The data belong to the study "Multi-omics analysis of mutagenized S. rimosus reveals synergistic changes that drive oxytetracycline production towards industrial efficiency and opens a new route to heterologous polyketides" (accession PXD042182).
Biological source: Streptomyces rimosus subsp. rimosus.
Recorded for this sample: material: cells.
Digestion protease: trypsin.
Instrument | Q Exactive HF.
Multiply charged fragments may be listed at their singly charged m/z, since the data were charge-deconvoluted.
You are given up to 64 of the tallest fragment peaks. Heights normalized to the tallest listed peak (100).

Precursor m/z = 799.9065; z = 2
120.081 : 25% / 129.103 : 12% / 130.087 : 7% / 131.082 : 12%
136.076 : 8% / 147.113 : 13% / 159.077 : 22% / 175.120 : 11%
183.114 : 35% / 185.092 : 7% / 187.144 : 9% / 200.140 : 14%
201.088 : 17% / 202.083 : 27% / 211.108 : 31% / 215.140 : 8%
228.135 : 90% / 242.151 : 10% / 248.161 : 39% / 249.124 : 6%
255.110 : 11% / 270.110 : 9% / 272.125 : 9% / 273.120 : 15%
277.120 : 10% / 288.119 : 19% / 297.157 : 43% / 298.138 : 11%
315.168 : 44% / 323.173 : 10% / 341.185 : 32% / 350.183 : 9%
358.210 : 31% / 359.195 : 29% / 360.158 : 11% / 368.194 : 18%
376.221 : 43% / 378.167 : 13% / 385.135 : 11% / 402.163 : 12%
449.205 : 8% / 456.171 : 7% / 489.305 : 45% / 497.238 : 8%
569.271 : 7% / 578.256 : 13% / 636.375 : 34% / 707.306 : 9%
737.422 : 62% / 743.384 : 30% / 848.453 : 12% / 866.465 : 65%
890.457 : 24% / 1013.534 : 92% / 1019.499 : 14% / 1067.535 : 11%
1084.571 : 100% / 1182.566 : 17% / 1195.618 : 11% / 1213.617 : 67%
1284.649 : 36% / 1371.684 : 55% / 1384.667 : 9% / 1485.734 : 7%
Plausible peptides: {"LNSAEAFETFLQTK": 0.99}
PTMs: none | Theoretical neutral mass: 1597.7988 Da | Intensity explained: 82% | Cleavages seen: 13 of 13 | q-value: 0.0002 | Organism: Streptomyces rimosus | Observed mass: 1597.798 Da
Fragment assignments: imm(F) at 120.081; y1-H2O at 129.103; y1-NH3 at 130.087; internal SA-CO at 131.082; y1 at 147.113; internal SA at 159.077; a2 at 200.140; internal AE at 201.088; internal NS at 202.083; b2-NH3 at 211.108; b2 at 228.135; internal LQ at 242.151; y2 at 248.161; internal TF at 249.124; internal NSA-H2O at 255.110; internal SAE-H2O at 270.110; internal AEA at 272.125; internal NSA at 273.120; internal FE at 277.120; internal SAE at 288.119; b3-H2O at 297.157; b3-NH3 at 298.138; b3 at 315.168; y3-H2O at 358.210; y3-NH3 at 359.195; internal FET-H2O at 360.158; b4-H2O at 368.194; y3 at 376.221; internal FET at 378.167; internal NSAE at 402.163; internal AFET at 449.205; y4 at 489.305; b5-H2O at 497.238; y5 at 636.375; y6 at 737.422; y7-H2O at 848.453; y7 at 866.465; y8 at 1013.534; y9-NH3 at 1067.535; y9 at 1084.571; y10 at 1213.617; y11 at 1284.649; y12 at 1371.684; y13 at 1485.734